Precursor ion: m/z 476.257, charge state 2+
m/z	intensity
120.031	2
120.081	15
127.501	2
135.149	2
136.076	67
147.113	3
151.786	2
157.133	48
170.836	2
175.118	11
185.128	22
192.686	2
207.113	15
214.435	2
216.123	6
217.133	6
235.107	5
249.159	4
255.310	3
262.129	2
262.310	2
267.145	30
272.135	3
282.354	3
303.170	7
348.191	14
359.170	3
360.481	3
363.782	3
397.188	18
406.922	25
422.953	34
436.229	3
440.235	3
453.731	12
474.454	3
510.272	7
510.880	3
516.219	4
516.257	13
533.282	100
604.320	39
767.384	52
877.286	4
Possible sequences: {"ALYAPFNR": "secure"}
PTMs: none; Monoisotopic mass: 950.4974 Da; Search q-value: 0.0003; Protein: UDP-glucose 6-dehydrogenase (THSYN_05605, A0A2K8U4L3); Residues: 186-193; Species: Candidatus Thiodictyon; Neutral mass: 950.499 Da; Order not shown by the fragments: A1-L2, F6-N7
Ions assigned: 533.282 = y4, 136.076 = immonium Y, 767.384 = y6, 157.133 = a2, 604.320 = y5, 267.145 = y4(2+), 185.128 = b2, 120.081 = immonium F, 207.113 = int(YA-CO), 348.191 = b3, 516.257 = y4-NH3, 175.118 = y1, 235.107 = int(YA), 436.229 = y3, 359.170 = int(PFN), 272.135 = y2-NH3

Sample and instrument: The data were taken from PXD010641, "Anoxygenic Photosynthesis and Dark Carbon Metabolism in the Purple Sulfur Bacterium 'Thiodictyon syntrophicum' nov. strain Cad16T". The biological source of the sample is Candidatus Thiodictyon syntrophicum str. Cad16. The proteins underwent trypsin digestion. For these measurements the instrument was Q Exactive and fragmentation was done by HCD.